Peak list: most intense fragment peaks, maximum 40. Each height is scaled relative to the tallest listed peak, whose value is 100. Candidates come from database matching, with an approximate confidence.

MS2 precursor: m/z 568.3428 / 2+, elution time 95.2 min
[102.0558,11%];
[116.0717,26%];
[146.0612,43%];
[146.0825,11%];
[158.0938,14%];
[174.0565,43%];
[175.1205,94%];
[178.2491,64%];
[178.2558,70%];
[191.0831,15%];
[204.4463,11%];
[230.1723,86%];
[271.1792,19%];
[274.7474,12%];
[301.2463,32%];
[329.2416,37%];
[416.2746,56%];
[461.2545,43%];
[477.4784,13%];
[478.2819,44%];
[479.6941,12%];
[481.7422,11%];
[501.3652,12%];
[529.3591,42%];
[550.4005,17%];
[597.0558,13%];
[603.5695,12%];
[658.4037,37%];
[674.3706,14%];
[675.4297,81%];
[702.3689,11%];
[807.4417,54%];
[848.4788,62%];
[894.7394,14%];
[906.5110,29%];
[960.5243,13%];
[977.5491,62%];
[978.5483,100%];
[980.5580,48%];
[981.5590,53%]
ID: (tmt)-VSLEW(kyn)LR
Posterior probability: 90%
Other candidates: none
Calculated monoisotopic mass: 1134.6600 Da; Bonds covered: 6 of 6; Protein: Phenylalanine--tRNA ligase beta subunit (pheT, B8G0L9)
Fragment annotation: 102.0558 E immonium, 158.0938 y1-NH3, 175.1205 y1, 230.1723 whole tag, 271.1792 y2-NH3, 301.2463 a1, 329.2416 b1, 416.2746 b2, 461.2545 y3-NH3, 478.2819 y3, 501.3652 a3, 529.3591 b3, 658.4037 b4, 807.4417 y6, 848.4788 b5

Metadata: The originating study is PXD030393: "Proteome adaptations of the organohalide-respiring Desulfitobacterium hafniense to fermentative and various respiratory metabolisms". Origin (species): Desulfitobacterium hafniense DCB-2. Sample conditions: strain: DCB-2; material: cells; extract: OFF-Gel peptide fraction; fraction: 08. The digest was prepared with trypsin. The fragmentation method was HCD, and the measurements were made on Orbitrap Fusion Lumos.